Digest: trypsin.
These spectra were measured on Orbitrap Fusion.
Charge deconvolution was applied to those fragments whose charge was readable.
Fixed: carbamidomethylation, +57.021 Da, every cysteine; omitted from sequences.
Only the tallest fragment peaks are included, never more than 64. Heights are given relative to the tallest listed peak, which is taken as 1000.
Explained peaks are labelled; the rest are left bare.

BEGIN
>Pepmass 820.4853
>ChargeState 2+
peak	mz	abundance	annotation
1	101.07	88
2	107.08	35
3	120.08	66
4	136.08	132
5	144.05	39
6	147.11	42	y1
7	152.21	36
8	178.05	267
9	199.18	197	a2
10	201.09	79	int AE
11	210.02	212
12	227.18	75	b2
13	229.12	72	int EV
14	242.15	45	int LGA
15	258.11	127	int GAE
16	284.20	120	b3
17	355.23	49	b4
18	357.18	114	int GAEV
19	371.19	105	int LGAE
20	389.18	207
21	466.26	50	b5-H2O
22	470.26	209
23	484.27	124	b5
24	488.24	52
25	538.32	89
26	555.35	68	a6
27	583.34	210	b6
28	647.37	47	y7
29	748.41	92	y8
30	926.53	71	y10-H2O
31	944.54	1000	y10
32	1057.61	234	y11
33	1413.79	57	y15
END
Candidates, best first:
* LLGAEVIPVTAGTGTLK	99%
Modifications: none | Formula: C74H130N18O23 | Mass error: +0.3 ppm | Intensity explained: 68% | Residues whose order the peaks leave open: P8-V9, A11-L16